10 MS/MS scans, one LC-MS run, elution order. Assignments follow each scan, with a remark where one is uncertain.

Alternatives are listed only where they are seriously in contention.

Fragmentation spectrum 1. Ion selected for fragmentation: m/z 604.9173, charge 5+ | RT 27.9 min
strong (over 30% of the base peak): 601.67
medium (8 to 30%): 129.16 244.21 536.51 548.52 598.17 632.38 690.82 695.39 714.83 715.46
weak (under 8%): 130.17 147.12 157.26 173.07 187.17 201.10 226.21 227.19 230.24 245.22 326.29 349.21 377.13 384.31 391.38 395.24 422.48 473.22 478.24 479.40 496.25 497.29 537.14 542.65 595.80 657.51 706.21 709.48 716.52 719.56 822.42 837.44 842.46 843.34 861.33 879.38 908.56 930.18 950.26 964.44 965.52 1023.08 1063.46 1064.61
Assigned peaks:
  147.12 y1
  244.21 y2
  548.52 y16+++
  930.18 y18++
  714.83 y21+++
  496.25 b5
  129.16 y1-H2O
  226.21 y2-H2O
  478.24 b5-H2O
  632.38 b7-H2O
  601.67 precursor-H2O^5
Best hit: EAGHTPGTKPSVSEAHQELGVASGPRPVPK
Conf.: 98%
Lower-ranked matches: n/a
Chemical formula: C130H210N40O43
Intensity explained: 50%
Taxon: Mus musculus

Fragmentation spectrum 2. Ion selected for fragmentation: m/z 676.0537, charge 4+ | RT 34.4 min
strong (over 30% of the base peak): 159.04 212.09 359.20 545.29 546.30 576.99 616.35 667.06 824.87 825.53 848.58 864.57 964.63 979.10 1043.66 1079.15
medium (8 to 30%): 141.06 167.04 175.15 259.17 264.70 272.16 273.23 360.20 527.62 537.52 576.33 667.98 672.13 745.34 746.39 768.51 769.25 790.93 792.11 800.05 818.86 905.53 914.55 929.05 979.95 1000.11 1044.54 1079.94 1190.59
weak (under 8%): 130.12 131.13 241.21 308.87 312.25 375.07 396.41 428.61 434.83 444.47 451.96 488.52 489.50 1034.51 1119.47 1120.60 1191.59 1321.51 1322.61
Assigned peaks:
  175.15 y1
  272.16 y2
  359.20 y3
  545.29 y4
  616.35 y5
  308.87 y5++
  745.34 y6
  1119.47 y10
  1190.59 y11
  1321.51 y12
  824.87 y23+++
  848.58 y24+++
  914.55 b19++
  979.10 b20++
  1043.66 b21++
  1079.15 b22++
  141.06 b2-H2O
  212.09 b3-H2O
  905.53 b19-H2O++
  1034.51 b21-H2O++
  131.13 a2
  360.20 y3 iso1
  546.30 y4 iso1
  746.39 y6 iso1
  1120.60 y10 iso1
  1191.59 y11 iso1
  1322.61 y12 iso1
Best hit: ASAPGSSQNKDEAHMASSAEEAWSPR
Conf.: 99%
Lower-ranked matches: n/a
Chemical formula: C110H169N35O43S
Intensity explained: 51%
Taxon: Mus musculus

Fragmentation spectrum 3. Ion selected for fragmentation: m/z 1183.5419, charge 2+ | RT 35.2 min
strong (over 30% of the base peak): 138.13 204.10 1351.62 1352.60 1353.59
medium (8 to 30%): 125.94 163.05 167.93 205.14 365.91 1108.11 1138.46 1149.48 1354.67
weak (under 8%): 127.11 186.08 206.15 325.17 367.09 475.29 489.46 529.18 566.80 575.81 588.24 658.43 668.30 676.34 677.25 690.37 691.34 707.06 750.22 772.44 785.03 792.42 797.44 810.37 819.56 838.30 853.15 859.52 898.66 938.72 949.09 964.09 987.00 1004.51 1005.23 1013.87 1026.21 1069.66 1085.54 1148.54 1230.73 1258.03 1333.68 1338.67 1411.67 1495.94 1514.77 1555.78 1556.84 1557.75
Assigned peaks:
  489.46 y4
  475.29 b4
  676.34 b6
  658.43 b6-H2O
  677.25 b6 iso1
Best hit: FGRNSNMC(cam)QYTFQDKQVSR
Conf.: 45%
Lower-ranked matches: n/a

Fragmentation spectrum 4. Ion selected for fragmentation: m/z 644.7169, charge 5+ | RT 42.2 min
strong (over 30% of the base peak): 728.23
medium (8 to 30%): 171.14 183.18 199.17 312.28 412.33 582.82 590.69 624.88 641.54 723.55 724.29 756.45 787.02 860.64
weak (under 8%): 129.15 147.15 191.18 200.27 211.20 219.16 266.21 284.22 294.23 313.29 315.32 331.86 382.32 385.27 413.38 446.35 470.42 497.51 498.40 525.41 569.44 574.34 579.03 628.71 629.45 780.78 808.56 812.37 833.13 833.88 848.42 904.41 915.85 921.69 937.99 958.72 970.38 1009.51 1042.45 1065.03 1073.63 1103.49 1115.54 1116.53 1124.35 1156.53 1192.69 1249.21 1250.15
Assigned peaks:
  147.15 y1
  315.32 y3
  412.33 y4
  525.41 y5
  331.86 y6++
  382.32 y7++
  808.56 y15++
  1249.21 y22++
  199.17 b2
  312.28 b3
  723.55 b7
  129.15 y1-H2O
  294.23 b3-H2O
  171.14 a2
  284.22 a3
  641.54 precursor-H2O^5
  413.38 y4 iso1
Best hit: TPLPTVNERDTENHTSVDGYTETHIPPAK
Conf.: 99%
Lower-ranked matches: n/a
Chemical formula: C138H215N39O50
Intensity explained: 28%
Taxon: Mus musculus

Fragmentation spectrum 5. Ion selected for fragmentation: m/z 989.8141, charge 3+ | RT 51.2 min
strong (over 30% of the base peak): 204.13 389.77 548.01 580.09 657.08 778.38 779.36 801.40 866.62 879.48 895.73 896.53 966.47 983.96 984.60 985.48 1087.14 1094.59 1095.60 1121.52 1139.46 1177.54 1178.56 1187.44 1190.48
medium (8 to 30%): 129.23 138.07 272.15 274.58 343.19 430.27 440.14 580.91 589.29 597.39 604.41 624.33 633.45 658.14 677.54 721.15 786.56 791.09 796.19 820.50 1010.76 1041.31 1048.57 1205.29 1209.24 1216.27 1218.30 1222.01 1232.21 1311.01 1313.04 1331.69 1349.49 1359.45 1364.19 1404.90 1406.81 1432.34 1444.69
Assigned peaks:
  272.15 y2
  343.19 y3
  624.33 y6
  778.38 y8
  389.77 y8++
  879.48 y9
  440.14 y9++
  966.47 y10
  1094.59 y11
  548.01 y11++
  604.41 y12++
  895.73 y19++
  1048.57 b10
  1177.54 b11
  589.29 b11++
  1331.69 b13
  1444.69 b14
  1216.27 b25++
  1313.04 b27++
  983.96 precursor-H2O+++
  1178.56 b11 iso1
Best hit: (pyro)-QSPPLAGREEEPGLGDSGIQSTPGSGHAPR
Conf.: 90%
Lower-ranked matches: n/a
Chemical formula: C124H195N39O46
Intensity explained: 41%
Taxon: Mus musculus

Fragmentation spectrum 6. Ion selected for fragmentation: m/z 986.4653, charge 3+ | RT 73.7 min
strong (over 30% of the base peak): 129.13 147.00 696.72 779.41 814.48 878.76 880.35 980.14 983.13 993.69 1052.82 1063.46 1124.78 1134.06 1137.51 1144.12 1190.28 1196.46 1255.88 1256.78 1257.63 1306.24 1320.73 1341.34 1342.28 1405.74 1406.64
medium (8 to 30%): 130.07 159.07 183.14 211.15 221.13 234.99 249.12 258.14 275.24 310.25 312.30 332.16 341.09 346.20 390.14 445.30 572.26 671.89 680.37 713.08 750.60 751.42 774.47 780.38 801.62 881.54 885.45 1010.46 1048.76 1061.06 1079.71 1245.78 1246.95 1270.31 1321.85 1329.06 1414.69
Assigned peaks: -
Best hit: unknown

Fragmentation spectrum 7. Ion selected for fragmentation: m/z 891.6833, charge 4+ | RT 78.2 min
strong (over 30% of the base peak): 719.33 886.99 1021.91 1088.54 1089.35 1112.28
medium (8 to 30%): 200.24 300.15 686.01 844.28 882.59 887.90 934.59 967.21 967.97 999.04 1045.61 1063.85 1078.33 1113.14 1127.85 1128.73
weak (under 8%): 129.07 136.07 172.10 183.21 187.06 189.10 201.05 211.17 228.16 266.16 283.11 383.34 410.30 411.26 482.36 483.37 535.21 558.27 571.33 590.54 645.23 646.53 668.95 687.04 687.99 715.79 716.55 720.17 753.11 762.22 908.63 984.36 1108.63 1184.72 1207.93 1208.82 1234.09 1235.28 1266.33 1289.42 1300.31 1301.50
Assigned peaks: -
Best hit: no reliable match

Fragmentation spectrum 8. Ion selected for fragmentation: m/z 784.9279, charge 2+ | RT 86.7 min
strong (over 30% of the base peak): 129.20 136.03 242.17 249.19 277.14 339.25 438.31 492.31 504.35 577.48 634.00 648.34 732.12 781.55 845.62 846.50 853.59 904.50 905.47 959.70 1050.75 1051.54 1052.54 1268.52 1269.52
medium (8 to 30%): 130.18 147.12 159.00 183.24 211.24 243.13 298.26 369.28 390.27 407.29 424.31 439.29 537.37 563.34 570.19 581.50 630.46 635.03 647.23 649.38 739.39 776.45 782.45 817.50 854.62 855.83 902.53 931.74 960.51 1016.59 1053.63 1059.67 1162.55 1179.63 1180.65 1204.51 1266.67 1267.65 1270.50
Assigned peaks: -
Best hit: none found

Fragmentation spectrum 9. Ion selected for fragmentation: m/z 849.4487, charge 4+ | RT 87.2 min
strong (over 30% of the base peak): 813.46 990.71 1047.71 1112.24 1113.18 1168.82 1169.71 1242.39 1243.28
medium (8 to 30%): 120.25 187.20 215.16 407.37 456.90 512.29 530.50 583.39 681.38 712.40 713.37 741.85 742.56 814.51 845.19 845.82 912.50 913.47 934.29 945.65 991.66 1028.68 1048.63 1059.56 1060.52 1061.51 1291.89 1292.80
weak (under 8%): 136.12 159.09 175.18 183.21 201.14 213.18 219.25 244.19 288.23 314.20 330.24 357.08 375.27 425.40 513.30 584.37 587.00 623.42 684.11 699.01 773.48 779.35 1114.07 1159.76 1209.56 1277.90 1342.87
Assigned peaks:
  175.18 y1
  288.23 y2
  425.40 y3
  213.18 y3++
  512.29 y4
  583.39 y5
  712.40 y6
  813.46 y7
  912.50 y8
  456.90 y8++
  1059.56 y9
  530.50 y9++
  681.38 y17+++
  1277.90 y21++
  215.16 b2
  314.20 b3
  990.71 b17++
  1047.71 b18++
  1112.24 b19++
  741.85 b19+++
  1168.82 b20++
  1242.39 b21++
  1291.89 b22++
  1159.76 b20-H2O++
  187.20 a2
  407.37 y7++ or y3-H2O
  934.29 b16++ or y16-H2O++
  845.19 precursor-H2O++++
  120.25 imm F
  513.30 y4 iso1
  913.47 y8 iso1
  1060.52 y9 iso1
Best hit: DVVANLTQREIDRQEVINELFVTEASHLR
Conf.: 99%
Lower-ranked matches: n/a
Chemical formula: C146H240N44O49
Intensity explained: 64%
Taxon: Mus musculus

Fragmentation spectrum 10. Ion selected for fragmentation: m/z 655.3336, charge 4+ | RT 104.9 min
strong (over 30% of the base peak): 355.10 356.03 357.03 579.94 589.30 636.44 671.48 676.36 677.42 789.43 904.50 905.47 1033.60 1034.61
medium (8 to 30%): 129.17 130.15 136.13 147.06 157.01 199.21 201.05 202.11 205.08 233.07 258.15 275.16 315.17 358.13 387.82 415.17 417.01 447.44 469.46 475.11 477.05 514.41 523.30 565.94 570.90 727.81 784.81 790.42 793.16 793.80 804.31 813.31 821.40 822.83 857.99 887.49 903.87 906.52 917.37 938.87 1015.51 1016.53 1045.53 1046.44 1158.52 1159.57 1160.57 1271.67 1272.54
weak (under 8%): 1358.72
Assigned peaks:
  147.06 y1
  275.16 y2
  589.30 y5
  676.36 y6
  789.43 y7
  904.50 y8
  1033.60 y9
  233.07 b2
  917.37 b8
  1045.53 b9
  523.30 b9++
  1158.52 b10
  579.94 b10++
  1271.67 b11
  636.44 b11++
  1358.72 b12
  793.80 b14++
  857.99 b15++
  258.15 y2-NH3
  887.49 y8-NH3
  727.81 b13-H2O++
  205.08 a2
  1015.51 b18++ or y9-H2O
  677.42 y6 iso1
  790.42 y7 iso1
  905.47 y8 iso1
  1034.61 y9 iso1
  1046.44 b9 iso1
  1159.57 b10 iso1
  1272.54 b11 iso1
Best hit: TMADRNLDQLLSNLEDLSNSIQK
Conf.: 99%
Lower-ranked matches: n/a
Chemical formula: C108H184N32O41S
Intensity explained: 55%
Taxon: Mus musculus

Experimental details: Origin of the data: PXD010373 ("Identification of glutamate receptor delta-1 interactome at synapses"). The sample was obtained from Mus musculus. The study maps proteins that bind the glutamate receptor delta-1 (GluD1) at developing synapses, to explain how it organises inhibitory synapses. GluD1 was immunoprecipitated from synaptic membrane fractions of postnatal day 15 mouse brains in three independent replicates, each compared with a control pull-down using total rabbit IgG. Recorded for this sample: strain: Swiss; material: brain synaptic membrane fraction; time: postnatal day 15; extract: immunoprecipitation, on-bead tryptic digest. Digestion enzyme: trypsin. Note that the data were acquired on Orbitrap Fusion Lumos with HCD fragmentation. Fragment tolerance: 0.5 m/z.